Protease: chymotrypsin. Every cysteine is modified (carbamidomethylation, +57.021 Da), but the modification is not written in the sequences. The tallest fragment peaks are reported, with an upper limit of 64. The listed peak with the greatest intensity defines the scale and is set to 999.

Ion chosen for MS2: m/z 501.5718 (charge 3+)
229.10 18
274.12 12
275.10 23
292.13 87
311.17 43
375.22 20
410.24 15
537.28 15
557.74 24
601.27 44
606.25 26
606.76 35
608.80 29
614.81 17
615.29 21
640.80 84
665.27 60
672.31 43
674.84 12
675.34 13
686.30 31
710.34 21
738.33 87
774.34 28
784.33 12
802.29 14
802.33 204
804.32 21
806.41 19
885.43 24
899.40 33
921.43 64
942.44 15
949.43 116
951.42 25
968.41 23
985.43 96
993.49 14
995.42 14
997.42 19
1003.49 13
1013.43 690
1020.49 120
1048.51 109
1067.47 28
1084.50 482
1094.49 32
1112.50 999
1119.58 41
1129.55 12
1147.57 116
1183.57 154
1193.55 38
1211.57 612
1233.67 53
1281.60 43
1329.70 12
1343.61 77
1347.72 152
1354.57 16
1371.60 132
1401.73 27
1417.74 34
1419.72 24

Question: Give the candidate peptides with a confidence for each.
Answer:
- M(+15.99)RVM(+15.99)DHPNVVCL	very strong

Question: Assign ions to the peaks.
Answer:
274.12 y2-H2O+
292.13 y2+
311.17 internal PNV
375.22 a3+
410.24 internal PNVV
601.27 b5-CH4SO+
665.27 b5+
686.30 b11++
738.33 b6-CH4SO+
774.34 a6+
784.33 b6-H2O+
802.33 b6+
899.40 b7+
949.43 b8-CH4SO+
985.43 a8+
995.42 b8-H2O+
1013.43 b8+
1048.51 b9-CH4SO+
1084.50 a9+
1094.49 b9-H2O+
1112.50 b9+
1147.57 b10-CH4SO+
1183.57 a10+
1193.55 b10-H2O+
1211.57 b10+
1343.61 a11+
1354.57 b11-NH3+
1371.60 b11+

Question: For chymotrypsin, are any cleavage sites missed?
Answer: Count: 0.